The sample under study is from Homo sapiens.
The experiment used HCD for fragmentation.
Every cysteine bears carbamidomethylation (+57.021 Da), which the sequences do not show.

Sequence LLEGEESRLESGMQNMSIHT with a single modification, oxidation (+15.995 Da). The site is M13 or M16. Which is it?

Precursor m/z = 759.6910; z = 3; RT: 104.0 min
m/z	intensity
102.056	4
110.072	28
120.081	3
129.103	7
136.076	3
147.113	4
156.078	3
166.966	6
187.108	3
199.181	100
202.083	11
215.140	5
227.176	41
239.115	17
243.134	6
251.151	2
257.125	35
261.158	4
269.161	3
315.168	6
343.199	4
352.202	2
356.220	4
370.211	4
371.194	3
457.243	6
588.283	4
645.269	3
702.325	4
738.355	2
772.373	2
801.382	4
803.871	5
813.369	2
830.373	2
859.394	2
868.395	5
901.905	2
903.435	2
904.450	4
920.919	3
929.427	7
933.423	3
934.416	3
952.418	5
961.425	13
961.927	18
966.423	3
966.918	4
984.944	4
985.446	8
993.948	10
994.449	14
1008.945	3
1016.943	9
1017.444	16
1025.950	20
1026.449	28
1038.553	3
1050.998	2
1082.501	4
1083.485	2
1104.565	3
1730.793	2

The site of modification is M13; the peptide is LLEGEESRLESGM(ox)QNMSIHT. y5 at 588.283 and y6 at 702.325 can be matched with the modification on M13, but not with it on M16.

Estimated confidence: very high
Peak assignments: a2 at 199.181, b2 at 227.176, y2 at 257.125, immonium H at 110.072, y18 2+ isotope at 1026.449, y18 2+ at 1025.950, y17 2+ isotope at 961.927, y2-H2O at 239.115, y18-NH3 2+ at 1017.444, y18-CH4SO 2+ isotope at 994.449, y17 2+ at 961.425, y18-CH4SO 2+ at 993.948, y18-H2O 2+ at 1016.943, y17-CH4SO 2+ at 929.427, y4 at 457.243, internal LE at 243.134, internal LE-CO at 215.140, y17-H2O 2+ at 952.418, y15 2+ at 868.395, y14 2+ at 803.871, y3 at 370.211, y5 at 588.283, y6 at 702.325, y19 2+ at 1082.501, b3 at 356.220, y1-H2O at 102.056, b16-H2O 2+ at 901.905, y7-NH3 at 813.369, y3-H2O at 352.202, p-CH4SO 3+ at 738.355, internal IH at 251.151, y15-H2O 2+ at 859.394